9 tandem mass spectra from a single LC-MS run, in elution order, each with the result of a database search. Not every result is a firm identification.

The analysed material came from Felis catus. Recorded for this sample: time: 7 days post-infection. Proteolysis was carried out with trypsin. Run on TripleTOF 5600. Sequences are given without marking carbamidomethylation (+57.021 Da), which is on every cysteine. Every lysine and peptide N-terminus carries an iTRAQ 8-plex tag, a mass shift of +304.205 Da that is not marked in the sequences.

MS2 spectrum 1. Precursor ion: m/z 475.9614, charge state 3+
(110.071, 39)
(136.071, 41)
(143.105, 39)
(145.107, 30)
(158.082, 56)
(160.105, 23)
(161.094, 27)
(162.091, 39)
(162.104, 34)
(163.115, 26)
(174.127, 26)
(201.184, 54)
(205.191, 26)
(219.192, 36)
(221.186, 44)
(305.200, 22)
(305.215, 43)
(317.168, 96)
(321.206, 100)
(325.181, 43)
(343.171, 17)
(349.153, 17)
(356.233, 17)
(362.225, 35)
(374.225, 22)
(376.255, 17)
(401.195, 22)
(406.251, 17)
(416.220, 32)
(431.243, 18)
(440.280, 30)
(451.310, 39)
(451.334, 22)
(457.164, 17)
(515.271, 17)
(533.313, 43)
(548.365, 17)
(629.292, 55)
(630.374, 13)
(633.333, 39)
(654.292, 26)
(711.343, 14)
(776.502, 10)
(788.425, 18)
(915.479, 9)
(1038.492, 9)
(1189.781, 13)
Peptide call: no reliable match
Measured neutral mass: 1424.862 Da

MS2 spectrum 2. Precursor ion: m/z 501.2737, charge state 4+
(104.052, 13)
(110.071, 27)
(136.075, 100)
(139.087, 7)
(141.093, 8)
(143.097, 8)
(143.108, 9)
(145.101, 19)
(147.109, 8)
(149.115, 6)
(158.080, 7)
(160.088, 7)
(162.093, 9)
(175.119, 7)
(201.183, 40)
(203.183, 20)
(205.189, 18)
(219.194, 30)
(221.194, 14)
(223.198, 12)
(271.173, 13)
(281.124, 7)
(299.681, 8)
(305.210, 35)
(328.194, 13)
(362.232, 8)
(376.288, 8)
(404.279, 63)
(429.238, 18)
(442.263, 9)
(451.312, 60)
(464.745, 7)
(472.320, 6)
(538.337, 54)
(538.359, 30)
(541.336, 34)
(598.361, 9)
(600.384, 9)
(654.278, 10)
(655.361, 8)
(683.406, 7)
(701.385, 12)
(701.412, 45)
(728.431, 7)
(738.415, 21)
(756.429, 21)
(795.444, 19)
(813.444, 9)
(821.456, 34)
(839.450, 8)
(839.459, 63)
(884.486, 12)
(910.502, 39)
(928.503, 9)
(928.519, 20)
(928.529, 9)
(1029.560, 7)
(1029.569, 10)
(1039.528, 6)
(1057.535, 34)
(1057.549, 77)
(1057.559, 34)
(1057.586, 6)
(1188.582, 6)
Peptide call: VHGGTTAEMIYSK (confidence 0.99)
PTMs: only the fixed ones; Elemental formula: C74[13C]14H144N22[15N]2O26S; Share of listed intensity explained: 55%; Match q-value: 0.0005; Measured neutral mass: 2001.066 Da; Order taken from the database: none
Marked peaks:
imm M: 104.05
imm H: 110.07
imm Y: 136.08
b2^2+: 271.17
b3^2+: 299.68
intact tag: 305.21
b4^2+: 328.19
a1: 376.29
b1: 404.28
b6^2+: 429.24
y1: 451.31
y2: 538.36
b2: 541.34
b3: 598.36
y3-H2O: 683.41
y3: 701.41
a5: 728.43
b5-H2O: 738.42
b5: 756.43
b6-H2O: 839.46
b7-H2O: 910.50
b7: 928.52
a8: 1029.56
b8-H2O: 1039.53
b8: 1057.56
b9: 1188.58

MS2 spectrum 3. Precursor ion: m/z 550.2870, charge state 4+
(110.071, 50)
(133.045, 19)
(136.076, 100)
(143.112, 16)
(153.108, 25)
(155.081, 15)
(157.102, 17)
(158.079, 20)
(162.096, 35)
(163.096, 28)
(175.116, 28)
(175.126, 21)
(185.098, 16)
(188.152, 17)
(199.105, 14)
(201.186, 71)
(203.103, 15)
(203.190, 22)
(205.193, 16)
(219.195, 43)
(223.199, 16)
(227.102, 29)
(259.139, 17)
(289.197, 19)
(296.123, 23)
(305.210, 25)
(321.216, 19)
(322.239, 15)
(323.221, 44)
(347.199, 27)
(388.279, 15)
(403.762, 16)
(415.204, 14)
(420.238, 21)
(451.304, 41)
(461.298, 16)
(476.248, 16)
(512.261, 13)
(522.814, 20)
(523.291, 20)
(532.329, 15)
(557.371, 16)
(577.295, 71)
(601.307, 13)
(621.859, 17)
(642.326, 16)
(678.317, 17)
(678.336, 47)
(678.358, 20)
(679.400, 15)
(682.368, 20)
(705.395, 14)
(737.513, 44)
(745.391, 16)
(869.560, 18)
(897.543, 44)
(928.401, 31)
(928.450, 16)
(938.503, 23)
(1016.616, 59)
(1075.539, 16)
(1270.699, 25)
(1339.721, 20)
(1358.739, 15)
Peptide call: KCFPESYTTEATR (confidence 0.99)
PTMs: only the fixed ones; Elemental formula: C82[13C]14H152N24[15N]2O30S; Share of listed intensity explained: 36%; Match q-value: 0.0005; Measured neutral mass: 2197.119 Da; Order taken from the database: P4-E5, S6-Y7, A11-T12
Marked peaks:
imm Y: 136.08
y1: 175.12
y2-NH3: 259.14
intact tag: 305.21
y3: 347.20
y4: 476.25
b3^2+: 522.81
y5: 577.30
y6: 678.34
b1: 737.51
a2: 869.56
b2: 897.54
y8: 928.45
a3: 1016.62
b5: 1270.70
b6-H2O: 1339.72

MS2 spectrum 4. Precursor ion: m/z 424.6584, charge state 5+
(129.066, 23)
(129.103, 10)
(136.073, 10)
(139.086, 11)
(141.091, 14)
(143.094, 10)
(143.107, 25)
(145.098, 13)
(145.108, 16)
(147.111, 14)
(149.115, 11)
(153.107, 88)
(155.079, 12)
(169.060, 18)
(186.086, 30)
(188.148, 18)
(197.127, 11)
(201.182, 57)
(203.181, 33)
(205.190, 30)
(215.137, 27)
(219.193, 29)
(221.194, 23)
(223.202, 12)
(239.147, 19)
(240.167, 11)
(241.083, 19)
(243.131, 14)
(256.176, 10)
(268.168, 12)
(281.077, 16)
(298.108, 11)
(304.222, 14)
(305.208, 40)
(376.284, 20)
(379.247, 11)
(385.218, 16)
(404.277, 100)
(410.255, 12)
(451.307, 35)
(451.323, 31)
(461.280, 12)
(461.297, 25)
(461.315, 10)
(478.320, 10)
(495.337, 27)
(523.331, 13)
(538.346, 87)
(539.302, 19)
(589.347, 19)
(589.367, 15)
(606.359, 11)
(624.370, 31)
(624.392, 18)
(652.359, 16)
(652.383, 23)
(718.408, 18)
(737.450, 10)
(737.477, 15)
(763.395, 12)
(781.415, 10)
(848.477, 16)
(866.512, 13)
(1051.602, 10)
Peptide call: VGQEIEVRPGIVSK (confidence 0.90)
PTMs: only the fixed ones; Elemental formula: C80[13C]14H163N25[15N]2O27; Share of listed intensity explained: 23%; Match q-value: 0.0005; Measured neutral mass: 2118.256 Da; Order taken from the database: I5-V12
Marked peaks:
a1: 376.28
int EVR: 385.22
b1: 404.28
y1: 451.32
b2: 461.30
y2: 538.35
b3: 589.37
b4: 718.41

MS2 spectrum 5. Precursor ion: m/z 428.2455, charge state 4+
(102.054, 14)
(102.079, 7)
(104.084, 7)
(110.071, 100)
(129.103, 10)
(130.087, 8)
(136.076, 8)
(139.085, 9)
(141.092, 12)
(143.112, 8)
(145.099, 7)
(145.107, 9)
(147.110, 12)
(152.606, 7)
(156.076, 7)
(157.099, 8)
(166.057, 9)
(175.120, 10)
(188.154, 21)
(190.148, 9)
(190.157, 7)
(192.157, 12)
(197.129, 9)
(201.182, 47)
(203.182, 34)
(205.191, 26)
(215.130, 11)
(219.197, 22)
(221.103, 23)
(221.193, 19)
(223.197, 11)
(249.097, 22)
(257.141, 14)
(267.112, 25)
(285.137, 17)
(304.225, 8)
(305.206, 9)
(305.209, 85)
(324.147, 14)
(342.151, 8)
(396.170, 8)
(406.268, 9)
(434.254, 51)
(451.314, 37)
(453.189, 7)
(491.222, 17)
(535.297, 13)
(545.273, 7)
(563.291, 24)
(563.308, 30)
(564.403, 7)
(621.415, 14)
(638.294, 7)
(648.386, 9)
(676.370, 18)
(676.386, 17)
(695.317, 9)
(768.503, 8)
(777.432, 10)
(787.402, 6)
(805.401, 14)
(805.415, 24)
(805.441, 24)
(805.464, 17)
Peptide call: EEIEHFGIK (confidence 0.99)
PTMs: only the fixed ones; Elemental formula: C64[13C]14H124N18[15N]2O22; Share of listed intensity explained: 40%; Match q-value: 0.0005; Measured neutral mass: 1708.953 Da; Order taken from the database: none
Marked peaks:
imm E: 102.05
imm H: 110.07
intact tag: 305.21
int HFG: 342.15
a1: 406.27
b1: 434.25
y1: 451.31
a2: 535.30
b6^2+: 545.27
b2: 563.29
y2: 564.40
y3: 621.42
a3: 648.39
b3: 676.39
y4: 768.50
b4-H2O: 787.40
b4: 805.42

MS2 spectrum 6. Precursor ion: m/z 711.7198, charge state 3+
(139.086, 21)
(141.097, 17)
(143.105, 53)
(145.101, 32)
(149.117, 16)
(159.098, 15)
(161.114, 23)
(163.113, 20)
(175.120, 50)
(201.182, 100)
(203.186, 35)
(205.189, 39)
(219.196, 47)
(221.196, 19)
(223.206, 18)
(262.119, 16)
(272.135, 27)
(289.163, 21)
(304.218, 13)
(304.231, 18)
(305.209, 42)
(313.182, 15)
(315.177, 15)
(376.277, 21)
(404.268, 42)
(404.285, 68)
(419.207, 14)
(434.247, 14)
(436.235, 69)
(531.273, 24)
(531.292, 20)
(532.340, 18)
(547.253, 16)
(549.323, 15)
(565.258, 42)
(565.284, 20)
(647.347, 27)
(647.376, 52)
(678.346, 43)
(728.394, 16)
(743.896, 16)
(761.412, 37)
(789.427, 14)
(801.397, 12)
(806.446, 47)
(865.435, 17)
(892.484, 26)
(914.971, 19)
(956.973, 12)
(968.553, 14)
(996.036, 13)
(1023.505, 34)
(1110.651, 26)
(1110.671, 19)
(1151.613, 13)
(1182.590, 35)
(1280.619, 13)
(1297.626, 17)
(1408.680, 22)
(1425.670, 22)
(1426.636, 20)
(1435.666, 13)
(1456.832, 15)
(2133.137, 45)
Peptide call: VQDNFDKIEFNR (confidence 0.99)
PTMs: only the fixed ones; Elemental formula: C81[13C]14H149N25[15N]2O28; Share of listed intensity explained: 32%; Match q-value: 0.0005; Measured neutral mass: 2132.138 Da; Order taken from the database: F5-D6
Marked peaks:
y1: 175.12
y2-NH3: 272.14
y2: 289.16
b1: 404.29
y3-NH3: 419.21
y3: 436.24
b2: 532.34
y4-H2O: 547.25
y4: 565.28
b3: 647.38
y5: 678.35
b7^2+: 728.39
y9^2+: 743.90
b4: 761.41
y11^2+: 865.44
b6: 1023.51
y6: 1110.65

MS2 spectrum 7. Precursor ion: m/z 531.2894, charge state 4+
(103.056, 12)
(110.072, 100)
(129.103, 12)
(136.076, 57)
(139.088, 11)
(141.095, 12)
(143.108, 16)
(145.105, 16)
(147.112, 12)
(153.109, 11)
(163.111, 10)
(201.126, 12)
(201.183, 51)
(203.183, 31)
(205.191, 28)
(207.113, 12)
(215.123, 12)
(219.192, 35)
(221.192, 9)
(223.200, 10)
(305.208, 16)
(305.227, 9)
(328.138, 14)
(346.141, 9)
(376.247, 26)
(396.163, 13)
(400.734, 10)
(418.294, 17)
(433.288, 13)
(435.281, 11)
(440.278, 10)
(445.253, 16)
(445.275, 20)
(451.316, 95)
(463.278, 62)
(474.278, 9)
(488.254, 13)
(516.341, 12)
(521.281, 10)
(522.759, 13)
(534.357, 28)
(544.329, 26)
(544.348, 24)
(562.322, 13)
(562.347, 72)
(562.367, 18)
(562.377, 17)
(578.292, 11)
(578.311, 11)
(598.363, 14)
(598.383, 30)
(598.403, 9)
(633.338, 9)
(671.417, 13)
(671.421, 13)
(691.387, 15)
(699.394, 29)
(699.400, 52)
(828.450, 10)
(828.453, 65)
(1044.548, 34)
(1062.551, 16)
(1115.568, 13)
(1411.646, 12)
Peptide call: ASVHEFSAYDLFK (confidence 0.99)
PTMs: only the fixed ones; Elemental formula: C85[13C]14H148N22[15N]2O27; Share of listed intensity explained: 52%; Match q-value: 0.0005; Measured neutral mass: 2121.128 Da; Order taken from the database: A8-L11
Marked peaks:
imm H: 110.07
imm Y: 136.08
intact tag: 305.21
b1: 376.25
a2: 435.28
b2-H2O: 445.28
y1: 451.32
b2: 463.28
b6^2+: 488.25
a3: 534.36
b3-H2O: 544.33
b3: 562.35
y2: 598.38
b4: 699.40
b5: 828.45
b7-H2O: 1044.55
b7: 1062.55
b8-H2O: 1115.57

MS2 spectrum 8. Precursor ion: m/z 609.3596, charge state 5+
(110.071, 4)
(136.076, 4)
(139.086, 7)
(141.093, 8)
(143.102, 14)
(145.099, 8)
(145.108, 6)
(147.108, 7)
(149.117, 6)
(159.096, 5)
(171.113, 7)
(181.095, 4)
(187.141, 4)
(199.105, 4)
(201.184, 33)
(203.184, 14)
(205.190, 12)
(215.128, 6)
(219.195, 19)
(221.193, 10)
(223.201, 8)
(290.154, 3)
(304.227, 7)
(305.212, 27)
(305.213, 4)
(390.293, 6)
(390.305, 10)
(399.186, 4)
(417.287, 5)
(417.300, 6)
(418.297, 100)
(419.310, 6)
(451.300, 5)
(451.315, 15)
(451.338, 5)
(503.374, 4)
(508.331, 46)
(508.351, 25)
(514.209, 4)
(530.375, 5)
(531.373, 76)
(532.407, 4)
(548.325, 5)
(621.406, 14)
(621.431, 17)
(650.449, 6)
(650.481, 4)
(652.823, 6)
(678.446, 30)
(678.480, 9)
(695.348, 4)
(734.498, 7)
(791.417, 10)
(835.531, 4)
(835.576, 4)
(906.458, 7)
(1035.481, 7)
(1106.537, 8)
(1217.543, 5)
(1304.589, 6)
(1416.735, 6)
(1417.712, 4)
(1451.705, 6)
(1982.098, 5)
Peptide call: IIFPTAEDKDQDLITIIGK (confidence 0.90)
PTMs: only the fixed ones; Elemental formula: C118[13C]21H232N31[15N]3O40; Share of listed intensity explained: 51%; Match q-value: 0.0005; Measured neutral mass: 3041.762 Da; Order taken from the database: P4-D12, L13-T15
Marked peaks:
int IG: 171.11
int PT-H2O: 181.10
int PT: 199.11
intact tag: 305.21
a1: 390.31
int PTAE: 399.19
b1: 418.30
y1: 451.32
a2: 503.37
y2: 508.33
int PTAED: 514.21
b2: 531.37
y3: 621.43
a3: 650.45
b3: 678.45
y4: 734.50
int DKDQ: 791.42
b12: 1982.10

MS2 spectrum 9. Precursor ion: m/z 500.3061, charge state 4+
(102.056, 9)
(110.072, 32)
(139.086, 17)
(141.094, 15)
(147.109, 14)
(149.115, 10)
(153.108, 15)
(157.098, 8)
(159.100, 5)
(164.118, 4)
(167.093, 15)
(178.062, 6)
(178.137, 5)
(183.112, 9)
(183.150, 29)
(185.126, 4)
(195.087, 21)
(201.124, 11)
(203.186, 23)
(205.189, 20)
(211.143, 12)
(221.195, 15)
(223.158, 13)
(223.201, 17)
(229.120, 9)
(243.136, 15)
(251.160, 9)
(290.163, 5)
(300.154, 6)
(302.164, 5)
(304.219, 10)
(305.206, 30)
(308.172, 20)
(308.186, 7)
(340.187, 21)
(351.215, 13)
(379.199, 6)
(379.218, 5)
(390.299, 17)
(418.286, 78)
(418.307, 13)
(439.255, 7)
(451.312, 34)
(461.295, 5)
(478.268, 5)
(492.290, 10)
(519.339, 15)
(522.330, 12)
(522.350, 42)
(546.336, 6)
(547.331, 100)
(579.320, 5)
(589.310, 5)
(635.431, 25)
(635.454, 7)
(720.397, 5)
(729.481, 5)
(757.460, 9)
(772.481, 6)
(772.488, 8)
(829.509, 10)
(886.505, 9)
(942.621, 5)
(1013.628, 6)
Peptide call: IEPLEVALGHLAK (confidence 0.99)
PTMs: only the fixed ones; Elemental formula: C78[13C]14H156N22[15N]2O24; Share of listed intensity explained: 34%; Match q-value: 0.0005; Measured neutral mass: 1997.195 Da; Order taken from the database: I1-E2, P3-L4, A7-L8
Marked peaks:
imm H: 110.07
int EVA: 300.15
a1: 390.30
y1: 451.31
a2: 519.34
y2: 522.35
b2: 547.33
y3: 635.43
b4: 757.46
y4: 772.49
y5: 829.51
b5: 886.51
y7: 1013.63